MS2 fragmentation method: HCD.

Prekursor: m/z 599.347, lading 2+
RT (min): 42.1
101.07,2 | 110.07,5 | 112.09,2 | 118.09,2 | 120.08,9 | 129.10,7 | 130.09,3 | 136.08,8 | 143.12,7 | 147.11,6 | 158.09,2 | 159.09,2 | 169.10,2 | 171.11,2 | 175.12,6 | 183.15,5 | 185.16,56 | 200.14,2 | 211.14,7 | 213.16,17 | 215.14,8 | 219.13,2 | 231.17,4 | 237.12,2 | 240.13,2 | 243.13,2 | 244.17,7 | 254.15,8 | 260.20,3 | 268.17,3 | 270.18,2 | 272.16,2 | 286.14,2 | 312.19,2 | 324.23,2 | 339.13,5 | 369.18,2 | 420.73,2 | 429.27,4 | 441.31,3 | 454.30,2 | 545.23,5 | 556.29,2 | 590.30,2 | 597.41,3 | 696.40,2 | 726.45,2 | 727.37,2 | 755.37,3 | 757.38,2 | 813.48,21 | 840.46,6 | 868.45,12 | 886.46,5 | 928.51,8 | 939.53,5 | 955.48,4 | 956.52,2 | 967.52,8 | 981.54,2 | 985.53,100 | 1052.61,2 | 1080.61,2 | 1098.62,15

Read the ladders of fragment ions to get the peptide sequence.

The precursor, m/z 599.347 with charge state 2+, has neutral mass 1196.679 Da.

y ladder as read from the C-terminus, with water plus a proton (19.018) as the base:
y1 118.09: +99.07 = V
y2 231.17: +113.08 = L/I
y4 441.31: +210.14 = tentatively L/I + P, order unknown
y5 597.41: +156.10 = R
y6 726.45: +129.04 = E
y7 813.48: +87.03 = S
y8 928.51: +115.03 = D
y9 985.53: +57.02 = G
y10 1098.62: +113.09 = L/I
MH+ exceeds the last y ion by 99.07, corresponding to V

In the b series, reading runs from the N-terminus and begins at a proton (1.007):
b2 213.16: +212.15 = tentatively L/I + V, order unknown
b3 270.18: +57.02 = G
b ion 757.38: +487.20 = an unassigned stretch
b ion 967.52: +210.14 = tentatively L/I + P, order unknown
b ion 1080.61: +113.09 = L/I
Last b ion to whole peptide (MH+, less water): 99.07 = V

Combined: VLGDSER<210.14>LV. These steps give only the mass of each gap. I and L are not distinguished.

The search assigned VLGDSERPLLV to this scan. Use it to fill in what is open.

210.14 Da is PL, whose residues add up to 210.137.
The peptide's calculated mass is 1196.676 Da.

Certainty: 99%
Ions assigned: 118.09 y1; 231.17 y2; 441.31 y4; 597.41 y5; 726.45 y6; 813.48 y7; 928.51 y8; 985.53 y9; 1098.62 y10; 213.16 b2; 270.18 b3; 757.38 b7; 967.52 b9; 1080.61 b10; 185.16 a2; 939.53 a9; 1052.61 a10; 143.12 internal-LG-CO; 171.11 internal-LG; 183.15 internal-PL-CO; 211.14 internal-PL; 286.14 internal-LGD; 324.23 internal-PLL; 112.09 imm R-NH3